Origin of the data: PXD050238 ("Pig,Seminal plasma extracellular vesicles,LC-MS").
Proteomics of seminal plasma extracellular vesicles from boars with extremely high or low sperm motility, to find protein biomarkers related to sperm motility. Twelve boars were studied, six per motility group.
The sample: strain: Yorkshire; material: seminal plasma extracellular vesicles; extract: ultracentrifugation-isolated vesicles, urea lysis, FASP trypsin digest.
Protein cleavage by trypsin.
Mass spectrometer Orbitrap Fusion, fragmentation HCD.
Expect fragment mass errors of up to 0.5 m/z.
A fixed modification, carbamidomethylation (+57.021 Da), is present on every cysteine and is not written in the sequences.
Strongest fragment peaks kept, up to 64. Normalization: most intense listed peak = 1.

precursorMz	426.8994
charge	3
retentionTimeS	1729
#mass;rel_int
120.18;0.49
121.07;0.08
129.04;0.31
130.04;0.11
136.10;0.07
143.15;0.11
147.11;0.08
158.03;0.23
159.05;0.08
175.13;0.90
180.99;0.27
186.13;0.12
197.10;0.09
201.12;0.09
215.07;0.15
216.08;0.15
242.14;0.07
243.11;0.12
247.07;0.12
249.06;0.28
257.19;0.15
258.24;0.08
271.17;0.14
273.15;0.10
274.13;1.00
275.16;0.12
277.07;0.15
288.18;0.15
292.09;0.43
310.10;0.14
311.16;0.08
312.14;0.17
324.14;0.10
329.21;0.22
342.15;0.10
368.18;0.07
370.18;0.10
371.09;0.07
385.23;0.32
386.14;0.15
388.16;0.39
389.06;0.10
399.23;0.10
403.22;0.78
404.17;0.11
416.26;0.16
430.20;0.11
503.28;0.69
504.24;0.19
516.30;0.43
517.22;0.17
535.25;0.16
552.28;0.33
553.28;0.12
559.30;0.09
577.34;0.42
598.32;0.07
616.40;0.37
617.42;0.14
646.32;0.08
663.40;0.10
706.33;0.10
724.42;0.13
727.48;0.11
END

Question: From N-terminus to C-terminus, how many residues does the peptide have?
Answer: The peptide is 11 residues long.

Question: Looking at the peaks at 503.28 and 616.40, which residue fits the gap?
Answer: The peaks are 113.12 apart, matching leucine or isoleucine (L/I) with residue mass 113.08.

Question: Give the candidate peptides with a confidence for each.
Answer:
  KGSDFQLSQLR [0.99]

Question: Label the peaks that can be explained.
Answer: 175.13 [y1 +R]; 288.18 [y2 +L]; 416.26 [y3 +Q]; 503.28 [y4 +S]; 616.40 [y5 +L]; 186.13 [b2 +KG]; 273.15 [b3 +S]; 388.16 [b4 +D]; 535.25 [b5 +F]; 663.40 [b6 +Q]; 271.17 [y2-NH3]; 399.23 [y3-NH3]; 598.32 [y5-H2O]; 370.18 [b4-H2O]; 646.32 [b6-NH3]; 158.03 [a2 or y1-NH3]; 120.18 [imm(F)]; 389.06 [b4 isotope]; 504.24 [y4 isotope]; 617.42 [y5 isotope]